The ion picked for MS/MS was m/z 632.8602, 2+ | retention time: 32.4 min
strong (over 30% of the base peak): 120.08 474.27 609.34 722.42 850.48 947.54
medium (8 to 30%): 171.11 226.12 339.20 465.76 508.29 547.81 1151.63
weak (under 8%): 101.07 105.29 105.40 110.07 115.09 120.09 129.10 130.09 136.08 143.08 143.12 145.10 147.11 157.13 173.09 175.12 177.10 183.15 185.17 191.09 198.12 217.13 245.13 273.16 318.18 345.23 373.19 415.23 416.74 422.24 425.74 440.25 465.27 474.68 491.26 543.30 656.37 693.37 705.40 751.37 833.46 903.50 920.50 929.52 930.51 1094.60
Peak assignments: 101.07: imm Q, 120.08: imm F, 136.08: imm Y, 143.12: a2, 171.11: b2, 175.12: y1, 198.12: internal-PQ-CO, 217.13: internal-FP-CO, 226.12: internal-PQ, 245.13: internal-FP, 318.18: b3, 339.20: internal-PQL, 345.23: y3, 373.19: internal-FPQ, 415.23: b4, 416.74: y7-H2O++, 425.74: y7++, 440.25: internal-PQLT, 465.27: y8-H2O++, 465.76: y8-NH3++, 474.27: y8++, 491.26: y4-NH3, 508.29: y4, 543.30: b5, 547.81: y9++, 609.34: y5, 705.40: y6-NH3, 722.42: y6, 833.46: y7-NH3, 850.48: y7, 920.50: b8, 929.52: y8-H2O, 930.51: y8-NH3, 947.54: y8, 1094.60: y9, 1151.63: y10
First choice: LGFPQLTYGIR 99%
Modifications: none
Chemical formula: C60H93N15O15
Cleavages seen: 9 of 10
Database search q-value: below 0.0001
Protein match: Electron transfer flavoprotein small subunit (DEACI_2541, A0A8S0WZA0)
Location: 139-149
Precursor neutral mass: 1263.706 Da
Residues the ladder does not order: G9-I10

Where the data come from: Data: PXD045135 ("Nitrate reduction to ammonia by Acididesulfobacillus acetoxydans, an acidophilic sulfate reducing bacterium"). Organism: Acididesulfobacillus acetoxydans. Sample details: strain: DSM 29876; material: cells; medium: anoxic basal medium with glycerol and yeast extract; time: mid-exponential phase; treatment: nitrate as electron acceptor (20 mM nitrate). Protease for the digest: trypsin. For these measurements the instrument was Orbitrap Exploris 480 and fragmentation was done by HCD.